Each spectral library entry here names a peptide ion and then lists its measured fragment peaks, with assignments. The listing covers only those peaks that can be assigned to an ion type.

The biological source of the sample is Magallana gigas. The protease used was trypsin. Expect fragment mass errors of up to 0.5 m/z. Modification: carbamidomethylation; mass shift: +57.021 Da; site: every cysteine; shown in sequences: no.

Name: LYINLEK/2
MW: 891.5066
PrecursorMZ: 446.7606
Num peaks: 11
136.06 5 immonium Y
147.14 2 y1
249.24 38 a2
277.25 29 b2
437.97 19 precursor-H2O^2+
503.29 11 y4
504.31 6 b4
616.38 100 y5
746.37 3 b6
779.41 10 y6
780.41 3 y6 isotope
Confidence: very high, 99%

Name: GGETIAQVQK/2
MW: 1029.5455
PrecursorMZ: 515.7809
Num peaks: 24
244.21 5 b3
258.24 5 y2-NH3
345.29 7 b4
374.20 13 y3
440.24 27 b5-H2O
441.26 7 b5-H2O isotope
458.37 32 b5
459.28 6 b5 isotope
502.39 24 y4
503.56 11 y4 isotope
506.65 100 precursor-H2O^2+
529.29 7 b6
556.31 5 y5-NH3
573.39 78 y5
574.35 18 y5 isotope
657.33 7 b7
669.44 5 y6-NH3
686.44 12 y6
756.47 6 b8
770.43 6 y7-NH3
787.50 10 y7
788.57 6 y7 isotope
884.49 23 b9
885.49 13 b9 isotope
Confidence: very high, 99%

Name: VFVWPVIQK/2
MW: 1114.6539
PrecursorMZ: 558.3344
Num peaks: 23
219.17 27 a2
247.18 53 b2
318.30 2 a3
346.30 31 b3
388.34 3 y3
435.44 44 y7^2+
487.41 6 y4
504.30 11 a4
508.92 8 y8^2+
532.32 29 b4
533.28 6 b4 isotope
549.12 8 precursor-H2O^2+
584.41 82 y5
585.37 20 y5 isotope
728.48 4 b6
770.48 100 y6
771.46 34 y6 isotope
841.53 4 b7
842.51 2 b7 isotope
869.56 93 y7
870.55 39 y7 isotope
969.51 5 b8
970.67 2 b8 isotope
Confidence: very high, 99%

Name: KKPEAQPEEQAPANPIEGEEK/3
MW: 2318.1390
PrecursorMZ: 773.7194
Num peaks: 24
542.34 32 y10^2+
554.34 10 b5
578.28 6 y11^2+
583.41 11 b10^2+
618.96 100 b11^2+
682.40 9 b6
702.73 8 b13^2+
760.16 31 b14^2+
761.98 13 y14-H2O^2+
801.38 22 y7
802.45 12 y7 isotope
819.57 13 y15^2+
915.48 13 y8
916.45 6 y8 isotope
929.74 12 b17^2+
986.52 7 y9
1022.63 11 b19^2+
1032.15 16 y19^2+
1037.58 8 b9
1083.50 65 y10
1084.50 37 y10 isotope
1154.49 12 y11
1236.58 24 b11
1237.51 11 b11 isotope
Confidence: very high, 99%

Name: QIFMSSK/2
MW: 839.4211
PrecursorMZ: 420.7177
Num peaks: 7
300.29 2 y5^2+
321.26 8 y3
372.31 4 b3-NH3
411.83 100 precursor-H2O^2+
452.26 4 y4
503.22 4 b4-NH3
599.28 5 y5
Confidence: high, 90%